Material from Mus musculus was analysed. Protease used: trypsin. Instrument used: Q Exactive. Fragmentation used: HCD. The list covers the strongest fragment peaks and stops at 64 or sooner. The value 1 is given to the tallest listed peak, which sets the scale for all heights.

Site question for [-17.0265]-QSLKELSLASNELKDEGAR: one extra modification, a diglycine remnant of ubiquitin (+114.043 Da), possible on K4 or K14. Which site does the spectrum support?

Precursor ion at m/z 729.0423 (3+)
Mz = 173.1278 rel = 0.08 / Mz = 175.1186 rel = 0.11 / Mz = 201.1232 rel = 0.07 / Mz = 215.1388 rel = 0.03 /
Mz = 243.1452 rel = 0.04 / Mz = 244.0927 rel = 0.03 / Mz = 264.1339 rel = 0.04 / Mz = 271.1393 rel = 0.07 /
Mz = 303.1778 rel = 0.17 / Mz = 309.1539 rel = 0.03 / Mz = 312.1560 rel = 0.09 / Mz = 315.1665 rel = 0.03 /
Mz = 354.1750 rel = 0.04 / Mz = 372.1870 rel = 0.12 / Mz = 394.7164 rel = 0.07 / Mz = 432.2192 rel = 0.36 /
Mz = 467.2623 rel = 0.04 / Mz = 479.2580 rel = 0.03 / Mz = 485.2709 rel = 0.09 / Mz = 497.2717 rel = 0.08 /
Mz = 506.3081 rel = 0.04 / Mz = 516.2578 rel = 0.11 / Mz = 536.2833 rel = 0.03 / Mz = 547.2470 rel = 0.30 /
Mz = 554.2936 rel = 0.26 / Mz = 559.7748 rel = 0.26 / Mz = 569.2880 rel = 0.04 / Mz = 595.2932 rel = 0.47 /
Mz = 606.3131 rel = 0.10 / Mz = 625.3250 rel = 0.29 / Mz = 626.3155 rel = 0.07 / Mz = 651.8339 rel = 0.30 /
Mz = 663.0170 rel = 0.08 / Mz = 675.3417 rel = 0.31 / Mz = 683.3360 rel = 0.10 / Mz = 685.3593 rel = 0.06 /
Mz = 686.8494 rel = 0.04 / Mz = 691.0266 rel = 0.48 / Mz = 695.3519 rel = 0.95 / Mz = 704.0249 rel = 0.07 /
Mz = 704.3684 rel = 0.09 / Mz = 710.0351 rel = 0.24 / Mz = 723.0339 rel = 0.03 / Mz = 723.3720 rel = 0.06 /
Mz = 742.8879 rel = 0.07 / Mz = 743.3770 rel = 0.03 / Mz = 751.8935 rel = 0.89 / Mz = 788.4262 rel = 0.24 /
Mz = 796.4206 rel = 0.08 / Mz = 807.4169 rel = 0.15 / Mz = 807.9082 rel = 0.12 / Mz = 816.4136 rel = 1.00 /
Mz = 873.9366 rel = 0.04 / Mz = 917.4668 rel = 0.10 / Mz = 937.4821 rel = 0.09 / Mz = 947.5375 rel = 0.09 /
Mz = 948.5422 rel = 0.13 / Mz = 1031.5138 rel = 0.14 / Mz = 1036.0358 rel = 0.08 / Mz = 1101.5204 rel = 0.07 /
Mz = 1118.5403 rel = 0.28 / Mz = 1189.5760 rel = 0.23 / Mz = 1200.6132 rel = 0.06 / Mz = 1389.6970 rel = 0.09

With the modification at K4, the peptide reads [-17.0265]-QSLK[+114.0429]ELSLASNELKDEGAR. A modification at K4 accounts for y13 2+ at 695.3519, y14 2+ at 751.8935 and y15 2+ at 816.4136, whereas one at K14 does not.

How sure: confident
Interpreted peaks: 173.1278 internal-SL-CO; 175.1186 y1; 201.1232 internal-SL; 244.0927 internal-NE; 303.1778 y3; 312.1560 b3; 354.1750 internal-K[+114.0429]E-H2O; 372.1870 internal-K[+114.0429]E; 394.7164 y7 2+; 432.2192 y4; 467.2623 internal-LK[+114.0429]E-H2O; 485.2709 internal-LK[+114.0429]E; 516.2578 y9 2+; 536.2833 b4-H2O; 547.2470 y5; 554.2936 b4; 559.7748 y10 2+; 569.2880 b10-NH3 2+; 595.2932 y11 2+; 625.3250 y16 3+; 626.3155 b11-NH3 2+; 651.8339 y12 2+; 663.0170 y17 3+; 675.3417 y6; 683.3360 b5; 695.3519 y13 2+; 723.0339 precursor-H2O 3+; 723.3720 precursor-NH3 3+; 742.8879 y14-H2O 2+; 743.3770 y14-NH3 2+; 751.8935 y14 2+; 788.4262 y7; 796.4206 b6; 807.4169 y15-H2O 2+; 807.9082 y15-NH3 2+; 816.4136 y15 2+; 917.4668 y8; 937.4821 y16 2+; 1031.5138 y9; 1101.5204 y10-NH3; 1118.5403 y10; 1189.5760 y11; 1389.6970 y13